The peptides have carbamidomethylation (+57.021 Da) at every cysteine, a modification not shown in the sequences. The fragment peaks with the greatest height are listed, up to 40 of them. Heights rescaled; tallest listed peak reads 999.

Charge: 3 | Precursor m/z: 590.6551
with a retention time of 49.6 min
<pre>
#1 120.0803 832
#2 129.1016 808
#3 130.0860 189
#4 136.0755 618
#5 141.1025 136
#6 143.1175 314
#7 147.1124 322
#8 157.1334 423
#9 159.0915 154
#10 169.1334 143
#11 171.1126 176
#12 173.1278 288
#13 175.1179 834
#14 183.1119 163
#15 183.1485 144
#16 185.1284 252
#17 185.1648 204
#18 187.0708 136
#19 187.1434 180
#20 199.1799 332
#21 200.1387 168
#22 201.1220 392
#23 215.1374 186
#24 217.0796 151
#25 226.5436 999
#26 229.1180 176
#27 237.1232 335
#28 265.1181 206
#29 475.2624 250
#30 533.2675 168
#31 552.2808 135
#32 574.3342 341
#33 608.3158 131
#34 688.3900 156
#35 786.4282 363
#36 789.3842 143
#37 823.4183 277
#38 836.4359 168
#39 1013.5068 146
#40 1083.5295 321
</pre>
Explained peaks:
y(1) +R 175.1179
y(5) 475.2624
y(6) +V 574.3342
b(11) 1083.5295
b(11)-H2O²⁺ 533.2675
Rank 1: ASGRPELTEAAIVVSGGR
ID confidence: tentative
Observed mass: 1768.943 Da

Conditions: Experimental condition: material: tomb wall material. Enzyme: trypsin. Peptides were fragmented with HCD and the spectra were recorded on Orbitrap Exploris 480.